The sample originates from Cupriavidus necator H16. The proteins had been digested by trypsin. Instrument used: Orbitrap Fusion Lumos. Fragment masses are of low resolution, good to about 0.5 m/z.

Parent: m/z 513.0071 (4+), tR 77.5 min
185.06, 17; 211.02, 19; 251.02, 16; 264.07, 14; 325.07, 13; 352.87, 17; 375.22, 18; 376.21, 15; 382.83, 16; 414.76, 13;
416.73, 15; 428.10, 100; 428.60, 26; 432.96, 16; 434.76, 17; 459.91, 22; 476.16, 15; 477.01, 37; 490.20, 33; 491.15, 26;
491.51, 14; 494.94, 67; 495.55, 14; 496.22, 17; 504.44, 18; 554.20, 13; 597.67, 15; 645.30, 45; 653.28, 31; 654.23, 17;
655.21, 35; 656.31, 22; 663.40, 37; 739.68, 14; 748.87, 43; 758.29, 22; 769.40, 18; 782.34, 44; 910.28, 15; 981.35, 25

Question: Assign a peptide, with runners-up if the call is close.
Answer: IHM[Oxidation]GVTAENVAKEYDISR - 99%

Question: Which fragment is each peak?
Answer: {"251.02": "b2", "375.22": "y3", "428.10": "b8^2+", "476.16": "b9-18^2+", "490.20": "y4", "554.20": "b5", "597.67": "y10^2+", "653.28": "y5", "654.23": "y5 isotope", "655.21": "b6", "748.87": "y13^2+", "782.34": "y6", "910.28": "y7", "981.35": "y8"}

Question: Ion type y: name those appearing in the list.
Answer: y3, y4, y5, y6, y7, y8, y10 and y13.

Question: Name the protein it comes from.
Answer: Beta-ketothiolase BktB (bktB, Q0KBP1), residues 156 to 173.

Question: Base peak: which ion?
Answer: m/z: 428.10 | Ion: b8^2+ | Description: the first 8 residues (IHMGVTAE), charge 2+